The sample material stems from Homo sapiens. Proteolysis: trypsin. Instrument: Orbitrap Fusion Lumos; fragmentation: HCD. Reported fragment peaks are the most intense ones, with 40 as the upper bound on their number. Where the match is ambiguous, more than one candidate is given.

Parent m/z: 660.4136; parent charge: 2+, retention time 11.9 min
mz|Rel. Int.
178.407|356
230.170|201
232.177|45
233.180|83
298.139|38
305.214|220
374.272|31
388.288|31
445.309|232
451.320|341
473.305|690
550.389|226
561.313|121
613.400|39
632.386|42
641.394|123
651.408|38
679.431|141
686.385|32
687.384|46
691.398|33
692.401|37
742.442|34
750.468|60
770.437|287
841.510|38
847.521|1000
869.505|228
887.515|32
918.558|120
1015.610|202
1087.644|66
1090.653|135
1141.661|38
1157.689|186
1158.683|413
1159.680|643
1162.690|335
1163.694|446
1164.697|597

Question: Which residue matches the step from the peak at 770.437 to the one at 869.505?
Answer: Gap: 99.068 | Match: valine (V) | Residue mass: 99.068

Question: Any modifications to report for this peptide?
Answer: Yes. To report: a TMTpro tag on the N-terminus and a TMTpro tag on K7.

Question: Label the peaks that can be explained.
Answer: {"y1 +K[TMTpro]": 451.320, "y2 +V": 550.389, "y3 +E": 679.431, "y4 +A": 750.468, "y5 +P": 847.521, "y6 +A": 918.558, "b2 +[TMTpro]-PA": 473.305, "b4 +PA": 641.394, "b5 +E": 770.437, "b6 +V": 869.505, "a1": 374.272, "a2": 445.309, "a4": 613.400, "a5": 742.442, "a6": 841.510, "precursor-H2O 2+": 651.408, "PAE internal": 298.139, "whole tag": 305.214}

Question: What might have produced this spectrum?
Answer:
* [TMTpro]-PAPAEVK[TMTpro] (prob. 99%)